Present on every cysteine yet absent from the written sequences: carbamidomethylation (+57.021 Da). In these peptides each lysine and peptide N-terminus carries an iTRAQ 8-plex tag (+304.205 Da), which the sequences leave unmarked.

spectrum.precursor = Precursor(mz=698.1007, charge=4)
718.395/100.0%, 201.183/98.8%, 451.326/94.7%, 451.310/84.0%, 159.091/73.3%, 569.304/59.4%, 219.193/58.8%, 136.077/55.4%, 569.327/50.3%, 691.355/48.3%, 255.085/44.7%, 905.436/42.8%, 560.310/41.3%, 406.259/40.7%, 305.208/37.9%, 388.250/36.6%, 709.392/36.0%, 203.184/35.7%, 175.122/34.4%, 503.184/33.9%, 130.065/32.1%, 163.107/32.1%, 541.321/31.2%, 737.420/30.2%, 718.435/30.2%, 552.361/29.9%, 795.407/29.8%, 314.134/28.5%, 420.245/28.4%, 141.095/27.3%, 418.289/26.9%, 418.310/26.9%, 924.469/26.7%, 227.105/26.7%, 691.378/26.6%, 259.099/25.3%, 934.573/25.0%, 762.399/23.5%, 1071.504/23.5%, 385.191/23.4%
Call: TYPEEM[+15.9949]IQTGISTIDVMNSIAR
Estimated confidence: very likely, 90%
Annotated peaks:
175.122  y1+
560.310  y5+
691.355  y6+
905.436  y8+
406.259  b1+
569.327  b2+
795.407  b4+
924.469  b5+
1071.504  b6+
541.321  a2+
503.184  PEEM[+15.9949] internal
136.077  immonium Y

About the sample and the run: The sample analysed here came from Arachis hypogaea. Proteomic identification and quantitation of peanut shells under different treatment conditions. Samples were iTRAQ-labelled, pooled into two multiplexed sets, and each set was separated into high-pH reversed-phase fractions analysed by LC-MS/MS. The proteins underwent trypsin digestion. Data acquired on TripleTOF 5600.